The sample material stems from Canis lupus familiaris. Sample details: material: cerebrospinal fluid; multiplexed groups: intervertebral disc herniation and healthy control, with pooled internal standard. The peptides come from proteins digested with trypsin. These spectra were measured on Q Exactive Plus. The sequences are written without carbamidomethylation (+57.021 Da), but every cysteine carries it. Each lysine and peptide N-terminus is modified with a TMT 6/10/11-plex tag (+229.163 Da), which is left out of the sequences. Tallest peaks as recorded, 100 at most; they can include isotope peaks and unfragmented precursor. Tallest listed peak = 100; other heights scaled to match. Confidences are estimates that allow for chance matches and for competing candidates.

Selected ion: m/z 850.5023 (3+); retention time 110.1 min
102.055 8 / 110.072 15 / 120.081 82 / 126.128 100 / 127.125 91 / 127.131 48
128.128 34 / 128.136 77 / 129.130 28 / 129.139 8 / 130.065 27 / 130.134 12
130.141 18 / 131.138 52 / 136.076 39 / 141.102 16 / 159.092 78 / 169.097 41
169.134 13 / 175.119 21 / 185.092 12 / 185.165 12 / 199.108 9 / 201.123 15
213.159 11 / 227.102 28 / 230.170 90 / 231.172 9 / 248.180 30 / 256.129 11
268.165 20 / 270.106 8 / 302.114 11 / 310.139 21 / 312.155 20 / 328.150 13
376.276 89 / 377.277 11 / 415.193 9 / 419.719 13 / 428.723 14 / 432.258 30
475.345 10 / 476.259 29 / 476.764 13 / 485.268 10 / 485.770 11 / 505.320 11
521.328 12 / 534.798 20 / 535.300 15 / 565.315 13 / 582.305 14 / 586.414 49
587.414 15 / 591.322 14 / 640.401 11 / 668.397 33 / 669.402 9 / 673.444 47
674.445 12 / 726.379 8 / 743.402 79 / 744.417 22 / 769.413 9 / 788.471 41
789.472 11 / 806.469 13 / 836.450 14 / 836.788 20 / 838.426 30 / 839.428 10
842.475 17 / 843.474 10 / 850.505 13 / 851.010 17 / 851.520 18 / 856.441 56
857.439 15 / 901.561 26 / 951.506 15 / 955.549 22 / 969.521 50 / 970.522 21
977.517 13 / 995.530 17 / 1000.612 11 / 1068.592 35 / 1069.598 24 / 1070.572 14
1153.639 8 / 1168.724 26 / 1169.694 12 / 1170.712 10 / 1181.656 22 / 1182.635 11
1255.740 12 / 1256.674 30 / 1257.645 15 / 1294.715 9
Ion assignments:
376.276: y1 +K
586.414: y3 +PL
673.444: y4 +S
788.471: y5 +D
901.561: y6 +I
1000.612: y7 +V
1168.724: y9 +PA
1255.740: y10 +S
565.315: b3 +ATY
769.413: b5 +FG
856.441: b6 +S
969.521: b7 +I
1068.592: b8 +V
1181.656: b9 +L
838.426: b6-H2O
951.506: b7-H2O
850.505: precursor^3
256.129: internal SPA
268.165: internal PAV
120.081: Imm-F
136.076: Imm-Y
230.170: cleaved tag
126.128: reporter
127.125: reporter
127.131: reporter
128.128: reporter
128.136: reporter
129.130: reporter
129.139: reporter
130.134: reporter
130.141: reporter
131.138: reporter
231.172: cleaved tag+i
377.277: y1+i
587.414: y3+i
674.445: y4+i
789.472: y5+i
839.428: b6-H2O+i
857.439: b6+i
970.522: b7+i
1069.598: b8+i
Interpretation: ATYFGSIVLLSPAVIDSPLK - secure
PTMs: only the fixed ones; Calculated mass: 2548.4922 Da; Precursor error: -2.8 ppm; Matched intensity: 57%; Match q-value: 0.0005; Protein: Phospholipid transfer protein (PLTP, A0A8C0Q570); Protein positions: 305-324; Measured neutral mass: 2548.485 Da; Stretches of unproven order: A1-Y3, F4-G5, P12-A13, P18-L19